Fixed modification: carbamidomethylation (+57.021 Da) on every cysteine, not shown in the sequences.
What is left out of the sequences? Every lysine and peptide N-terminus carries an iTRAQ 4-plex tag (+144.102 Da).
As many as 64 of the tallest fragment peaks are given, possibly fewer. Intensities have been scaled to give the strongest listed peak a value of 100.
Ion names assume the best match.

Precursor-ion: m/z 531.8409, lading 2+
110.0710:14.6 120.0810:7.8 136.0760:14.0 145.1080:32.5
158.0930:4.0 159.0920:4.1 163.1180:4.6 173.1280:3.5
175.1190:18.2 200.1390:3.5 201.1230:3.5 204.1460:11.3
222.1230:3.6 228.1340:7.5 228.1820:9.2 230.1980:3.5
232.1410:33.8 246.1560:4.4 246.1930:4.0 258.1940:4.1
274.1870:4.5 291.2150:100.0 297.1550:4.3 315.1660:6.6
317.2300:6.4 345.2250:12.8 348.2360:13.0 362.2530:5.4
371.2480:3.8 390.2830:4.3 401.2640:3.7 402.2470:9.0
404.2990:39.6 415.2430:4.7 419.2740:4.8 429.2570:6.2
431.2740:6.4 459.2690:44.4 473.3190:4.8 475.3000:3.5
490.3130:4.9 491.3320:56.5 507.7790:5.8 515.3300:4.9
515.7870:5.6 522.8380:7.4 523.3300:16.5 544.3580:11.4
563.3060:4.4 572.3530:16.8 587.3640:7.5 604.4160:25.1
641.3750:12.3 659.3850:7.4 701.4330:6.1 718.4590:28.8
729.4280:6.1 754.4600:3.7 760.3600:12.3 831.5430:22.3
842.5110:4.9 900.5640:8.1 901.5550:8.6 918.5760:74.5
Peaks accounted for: 291.2150 (y1+ +K); 404.2990 (y2+ +L); 491.3320 (y3+ +S); 604.4160 (y4+ +L); 718.4590 (y5+ +N); 831.5430 (y6+ +L); 232.1410 (b1+ +S); 345.2250 (b2+ +L); 459.2690 (b3+ +N); 572.3530 (b4+ +L); 659.3850 (b5+ +S); 274.1870 (y1-NH3+); 473.3190 (y3-H2O+); 701.4330 (y5-NH3+); 641.3750 (b5-H2O+); 754.4600 (b6-H2O+); 204.1460 (a1+); 317.2300 (a2+); 431.2740 (a3+); 544.3580 (a4+); 522.8380 (parent-H2O++); 523.3300 (parent-NH3++); 173.1280 (int LS-CO); 200.1390 (int LN-CO); 201.1230 (int LS); 228.1340 (int LN); 297.1550 (int NLS-H2O); 315.1660 (int NLS); 145.1080 (whole tag)
Putative IDs:
- SLNLSLK: very strong, 99%
Modified residues: only the fixed ones | Chemical formula: C42[13C]6H87N11[15N]2O13 | Calculated mass: 1061.6688 Da | Explained intensity: 64% | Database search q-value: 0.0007 | Order not shown by the fragments: none

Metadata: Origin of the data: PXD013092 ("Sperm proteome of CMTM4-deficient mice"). Organism: Mus musculus. Sample conditions: material: sperm; itraq mix: Cmtm4 knockout and wild type. Digest: trypsin. Spectrometer: Q Exactive.